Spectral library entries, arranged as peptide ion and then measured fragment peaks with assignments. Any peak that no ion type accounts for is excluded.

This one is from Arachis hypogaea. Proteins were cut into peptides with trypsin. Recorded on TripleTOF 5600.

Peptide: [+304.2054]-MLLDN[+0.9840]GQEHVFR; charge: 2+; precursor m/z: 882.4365
(305.214 37) (whole tag)
(436.254 38) (b1+)
(549.322 18) (b2+)
(558.318 29) (y4+)
(662.415 22) (b3+)
(777.438 20) (b4+)
(872.431 100) (y7+)
(892.461 24) (b5+)
(969.457 19) (y8-H2O+)
(987.479 39) (y8+)
(1102.498 42) (y9+)
(1215.557 37) (y10+)
(1328.667 32) (y11+)
Chance of being right: 99%

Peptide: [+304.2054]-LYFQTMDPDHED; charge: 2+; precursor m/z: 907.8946
(110.073 51) (H immonium)
(400.147 55) (y3+)
(418.301 69) (b1+)
(581.355 39) (b2+)
(612.233 100) (y5+)
(727.253 20) (y6+)
(728.443 22) (b3+)
(856.481 31) (b4+)
(1203.590 91) (b7+)
Chance of being right: 99%

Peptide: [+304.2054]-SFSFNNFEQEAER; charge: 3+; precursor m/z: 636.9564
(175.118 100) (y1+)
(304.161 33) (y2+)
(305.210 39) (whole tag)
(392.235 59) (b1+)
(511.309 35) (a2+)
(539.313 65) (b2+)
(608.341 43) (b3-H2O+)
(626.347 60) (b3+)
(632.296 61) (y5+)
(743.339 44) (y6-H2O+)
(761.334 82) (y6+)
(908.392 62) (y7+)
(1001.487 47) (b6+)
Chance of being right: 99%